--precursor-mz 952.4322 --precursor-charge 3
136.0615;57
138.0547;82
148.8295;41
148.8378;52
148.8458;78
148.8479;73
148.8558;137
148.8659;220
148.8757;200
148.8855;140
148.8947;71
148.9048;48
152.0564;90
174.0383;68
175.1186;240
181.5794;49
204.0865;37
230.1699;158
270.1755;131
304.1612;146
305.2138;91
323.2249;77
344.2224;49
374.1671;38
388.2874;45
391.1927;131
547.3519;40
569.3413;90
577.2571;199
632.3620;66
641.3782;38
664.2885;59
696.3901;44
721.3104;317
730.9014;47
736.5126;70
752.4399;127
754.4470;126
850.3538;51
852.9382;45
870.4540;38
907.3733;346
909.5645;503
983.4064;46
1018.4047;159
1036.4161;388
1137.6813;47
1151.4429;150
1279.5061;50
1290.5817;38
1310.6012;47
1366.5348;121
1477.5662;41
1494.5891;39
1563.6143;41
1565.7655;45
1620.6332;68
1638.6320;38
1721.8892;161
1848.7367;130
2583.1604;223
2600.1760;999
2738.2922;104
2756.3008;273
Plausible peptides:
1. (tmtpro)-K(tmtpro)GDVEGS(ph)QSQDEGEGSGESER (prob. 99%)
PTMs: a TMTpro tag on the N-terminus, a TMTpro tag on K1 and phosphorylation on S7
Monoisotopic mass: 2854.2751 Da
Share of listed intensity explained: 47%
Protein's organism: Mus musculus
Stretches of unproven order: K1-D3, V4-E5, G6-S7, G17-E18
Annotated peaks: 175.1186 y1, 304.1612 y2, 305.2138 intact tag, 374.1671 y3-NH3, 391.1927 y3, 569.3413 b5^2, 577.2571 y5, 632.3620 b7-H3PO4^2, 664.2885 y6, 696.3901 b8-H3PO4^2, 721.3104 y7, 850.3538 y8, 907.3733 y9, 909.5645 b3, 1018.4047 y10-H2O, 1036.4161 y10, 1137.6813 b5, 1151.4429 y11, 1279.5061 y12, 1366.5348 y13, 1477.5662 y14-NH3, 1494.5891 y14, 1563.6143 y15-H3PO4, 1620.6332 y16-H3PO4, 1721.8892 b11-H3PO4, 1848.7367 y18-H3PO4

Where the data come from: This sample is of Mus musculus origin. Experimental condition: material: chondrocytes; extract: phosphopeptide enriched (Fe-NTA); fraction: 12. Enzyme: trypsin. The data come from Orbitrap Fusion Lumos.